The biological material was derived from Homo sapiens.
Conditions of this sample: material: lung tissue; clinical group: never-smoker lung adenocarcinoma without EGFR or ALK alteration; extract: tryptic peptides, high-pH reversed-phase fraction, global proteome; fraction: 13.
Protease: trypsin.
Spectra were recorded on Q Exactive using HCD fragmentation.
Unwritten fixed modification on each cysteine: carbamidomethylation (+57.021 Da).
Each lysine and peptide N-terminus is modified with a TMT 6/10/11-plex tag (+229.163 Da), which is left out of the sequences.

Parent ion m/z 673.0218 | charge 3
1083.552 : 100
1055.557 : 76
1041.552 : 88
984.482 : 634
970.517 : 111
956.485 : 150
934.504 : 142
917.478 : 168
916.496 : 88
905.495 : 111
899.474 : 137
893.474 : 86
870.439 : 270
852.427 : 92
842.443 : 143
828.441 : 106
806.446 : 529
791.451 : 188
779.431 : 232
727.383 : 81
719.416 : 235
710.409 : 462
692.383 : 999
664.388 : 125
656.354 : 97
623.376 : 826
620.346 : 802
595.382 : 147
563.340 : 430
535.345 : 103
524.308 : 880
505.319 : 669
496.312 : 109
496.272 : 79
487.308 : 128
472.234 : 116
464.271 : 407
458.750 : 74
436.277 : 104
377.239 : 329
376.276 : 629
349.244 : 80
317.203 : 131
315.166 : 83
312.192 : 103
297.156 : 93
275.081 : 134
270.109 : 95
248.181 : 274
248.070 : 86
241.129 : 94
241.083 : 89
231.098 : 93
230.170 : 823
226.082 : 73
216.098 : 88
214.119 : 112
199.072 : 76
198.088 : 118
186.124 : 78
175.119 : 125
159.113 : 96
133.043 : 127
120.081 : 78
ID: FFVSCNVQSVDEK
Estimated confidence: 0.99
Alternative assignments: none
Precursor error: +2.2 ppm
Matched intensity: 66%
Bonds covered: 12 of 12
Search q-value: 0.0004
Source protein: Acyl-coenzyme A thioesterase THEM4 (THEM4, Q5T1C6)
Position in protein: 208-220
Organism: Homo sapiens
Precursor neutral mass: 2016.044 Da
Ions assigned: 120.081 immonium F | 133.043 immonium C(cam) | 186.124 NV-CO internal | 198.088 QS-H2O internal | 214.119 NV internal | 216.098 QS internal | 230.170 whole tag | 248.070 SC internal | 275.081 CN internal | 297.156 VQS-H2O internal | 315.166 VQS internal | 349.244 a1 | 376.276 y1 | 377.239 b1 | 458.750 y6-H2O(2+) | 487.308 y2-H2O | 496.312 a2 | 505.319 y2 | 524.308 b2 | 595.382 a3 | 620.346 y3 | 623.376 b3 | 710.409 b4 | 719.416 y4 | 806.446 y5 | 842.443 a5 | 852.427 b5-H2O | 870.439 b5 | 916.496 y6-H2O | 917.478 y6-NH3 | 934.504 y6 | 956.485 a6 | 984.482 b6 | 1055.557 a7 | 1083.552 b7